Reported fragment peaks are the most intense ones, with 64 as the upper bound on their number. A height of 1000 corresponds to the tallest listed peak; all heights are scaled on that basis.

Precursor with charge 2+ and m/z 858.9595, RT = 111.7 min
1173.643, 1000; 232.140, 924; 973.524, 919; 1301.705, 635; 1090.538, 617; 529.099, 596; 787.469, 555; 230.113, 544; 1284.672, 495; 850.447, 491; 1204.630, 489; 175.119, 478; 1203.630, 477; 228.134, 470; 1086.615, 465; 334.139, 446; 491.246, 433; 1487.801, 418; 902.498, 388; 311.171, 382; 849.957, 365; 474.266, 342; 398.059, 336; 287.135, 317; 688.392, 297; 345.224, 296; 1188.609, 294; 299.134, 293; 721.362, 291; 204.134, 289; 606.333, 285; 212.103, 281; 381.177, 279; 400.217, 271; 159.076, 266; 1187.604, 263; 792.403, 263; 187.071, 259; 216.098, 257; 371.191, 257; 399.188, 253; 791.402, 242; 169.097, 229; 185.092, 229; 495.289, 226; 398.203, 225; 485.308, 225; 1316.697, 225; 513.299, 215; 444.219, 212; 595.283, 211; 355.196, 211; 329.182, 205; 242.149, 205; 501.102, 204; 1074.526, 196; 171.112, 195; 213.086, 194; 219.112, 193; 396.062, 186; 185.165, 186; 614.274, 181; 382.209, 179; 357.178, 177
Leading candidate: QTSVQSLADVTIELGR (99%)
Chemical formula: C72H125N21O27 | Calculated monoisotopic mass: 1715.9054 Da | Explained intensity: 56% | Cleavages seen: 12 of 15 | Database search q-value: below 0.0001 | Protein's organism: Ruegeria pomeroyi | Measured neutral mass: 1715.904 Da
Explained peaks:
int AD-CO 159.076
int LG 171.112
y1 175.119
int AD 187.071
b2-H2O 212.103
b2-NH3 213.086
int QS 216.098
int VQ 228.134
b2 230.113
y2 232.140
b3-H2O 299.134
int QSL-H2O 311.171
int QSL 329.182
y3 345.224
b4-H2O 398.203
b4-NH3 399.188
int QSLA 400.217
y4 474.266
b6-NH3 614.274
y6 688.392
y7 787.469
parent-H2O 2+ 849.957
parent-NH3 2+ 850.447
y8 902.498
y9 973.524
y10 1086.615
y11 1173.643
y12-NH3 1284.672
y12 1301.705
y14 1487.801

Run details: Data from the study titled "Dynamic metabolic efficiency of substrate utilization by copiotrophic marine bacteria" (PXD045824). The study covers Alteromonas macleodii and Ruegeria pomeroyi DSS-3. Sample details: strain: DSS-3; material: cells; medium: acetate. The digesting enzyme was trypsin. Mass spectrometer: Orbitrap Fusion.